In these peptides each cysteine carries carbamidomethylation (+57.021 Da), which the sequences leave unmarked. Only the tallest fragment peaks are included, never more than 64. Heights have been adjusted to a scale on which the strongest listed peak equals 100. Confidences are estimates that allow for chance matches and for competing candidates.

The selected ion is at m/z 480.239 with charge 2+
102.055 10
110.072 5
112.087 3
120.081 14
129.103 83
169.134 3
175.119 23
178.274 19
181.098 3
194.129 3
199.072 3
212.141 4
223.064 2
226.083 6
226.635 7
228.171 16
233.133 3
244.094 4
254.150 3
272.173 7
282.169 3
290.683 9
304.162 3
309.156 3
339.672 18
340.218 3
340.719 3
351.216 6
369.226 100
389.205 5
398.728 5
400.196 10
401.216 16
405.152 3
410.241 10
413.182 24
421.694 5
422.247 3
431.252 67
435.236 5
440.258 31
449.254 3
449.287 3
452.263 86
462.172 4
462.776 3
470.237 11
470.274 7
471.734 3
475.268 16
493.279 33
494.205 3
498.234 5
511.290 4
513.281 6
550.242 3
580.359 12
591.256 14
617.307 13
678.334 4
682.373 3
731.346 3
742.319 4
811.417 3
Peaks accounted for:
  175.119 y1
  272.173 y2
  440.258 y4
  511.290 y5
  351.216 b4-H3PO4
  422.247 b5-H3PO4
  431.252 precursor-H3PO4++
  471.734 precursor-NH3++
  112.087 immonium R-NH3
Possible identities:
1) PALS(+79.97)APAPR (90%)
2) PALS(+79.97)AAPPR (10%)
PTMs: phosphorylation on S4 | Chemical formula: C39H67N12O14P | Calculated mass: 958.4637 Da | Matched intensity: 19% | Backbone bonds with an ion: 4 of 8 | Observed mass: 958.463 Da

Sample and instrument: Species in the dataset: Saccharomyces cerevisiae and Homo sapiens. The sample: extract: phosphopeptides (Fe(III)-IMAC enrichment). Data acquired on Orbitrap Fusion Lumos.